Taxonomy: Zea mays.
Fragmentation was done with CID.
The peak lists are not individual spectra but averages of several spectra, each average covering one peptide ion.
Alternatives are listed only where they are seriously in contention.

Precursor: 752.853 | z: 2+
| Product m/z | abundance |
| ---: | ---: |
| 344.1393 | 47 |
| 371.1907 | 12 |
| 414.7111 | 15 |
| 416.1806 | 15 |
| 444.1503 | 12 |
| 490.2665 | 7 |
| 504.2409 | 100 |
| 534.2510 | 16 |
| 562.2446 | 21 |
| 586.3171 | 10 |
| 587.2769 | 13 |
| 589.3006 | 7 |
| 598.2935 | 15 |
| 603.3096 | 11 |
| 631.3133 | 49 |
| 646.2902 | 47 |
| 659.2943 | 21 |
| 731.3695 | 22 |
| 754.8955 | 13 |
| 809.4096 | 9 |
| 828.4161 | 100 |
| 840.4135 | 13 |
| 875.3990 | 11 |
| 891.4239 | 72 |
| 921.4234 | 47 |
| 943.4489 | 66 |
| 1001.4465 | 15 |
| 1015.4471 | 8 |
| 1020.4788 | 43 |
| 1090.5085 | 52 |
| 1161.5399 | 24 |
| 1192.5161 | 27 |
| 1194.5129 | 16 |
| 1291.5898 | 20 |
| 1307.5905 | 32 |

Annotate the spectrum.
| m/z | ion |
|---|---|
| 504.2409 | y4 |
| 603.3096 | y5 |
| 731.3695 | y6 |
| 828.4161 | y7 |
| 414.7111 | y7^2 |
| 943.4489 | y8 |
| 1090.5085 | y9 |
| 1161.5399 | y10 |
| 344.1393 | b3 |
| 562.2446 | b5 |
| 1001.4465 | b9 |
| 534.2510 | a5 |

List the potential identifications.
DDLAFDPQVPMEK
Probability: 99%
Could also be: nothing close

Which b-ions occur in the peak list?
b3, b5 and b9.

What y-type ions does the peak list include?
y4, y5, y6, y7, y8, y9 and y10.

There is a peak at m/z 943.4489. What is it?
Ion y8 is the peak at m/z 943.4489: the last 8 residues (DPQVPMEK), charge 1+.

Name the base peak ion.
Ion: y7. m/z: 828.4161. Corresponds to the last 7 residues (PQVPMEK), charge 1+.